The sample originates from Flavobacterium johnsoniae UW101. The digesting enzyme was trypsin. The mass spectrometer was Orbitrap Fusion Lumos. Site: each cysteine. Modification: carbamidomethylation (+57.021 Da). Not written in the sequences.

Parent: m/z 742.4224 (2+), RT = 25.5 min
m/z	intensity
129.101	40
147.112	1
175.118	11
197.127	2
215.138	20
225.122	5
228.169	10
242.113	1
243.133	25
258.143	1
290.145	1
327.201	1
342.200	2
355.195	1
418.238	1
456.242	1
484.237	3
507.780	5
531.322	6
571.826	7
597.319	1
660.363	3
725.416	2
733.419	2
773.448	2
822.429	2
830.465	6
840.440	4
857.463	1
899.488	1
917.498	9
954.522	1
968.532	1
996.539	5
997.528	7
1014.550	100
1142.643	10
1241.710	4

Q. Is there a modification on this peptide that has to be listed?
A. No modifications to list.

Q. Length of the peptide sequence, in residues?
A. 13 residues.

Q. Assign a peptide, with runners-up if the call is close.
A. ELVKPSGLELKDR
Estimated confidence: very strong, 99%

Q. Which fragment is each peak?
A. 175.118 is y1, 215.138 is a2, 225.122 is b2-H2O, 228.169 is internal VK, 242.113 is internal PSG, 243.133 is b2, 258.143 is internal SGL, 290.145 is y2, 342.200 is b3, 355.195 is internal PSGL, 418.238 is y3, 484.237 is internal PSGLE, 507.780 is y9(2+), 531.322 is y4, 571.826 is y10(2+), 597.319 is internal PSGLEL, 660.363 is y5, 733.419 is p-H2O(2+), 773.448 is y6, 830.465 is y7, 899.488 is y8-H2O, 917.498 is y8, 996.539 is y9-H2O, 997.528 is y9-NH3, 1014.550 is y9, 1142.643 is y10, 1241.710 is y11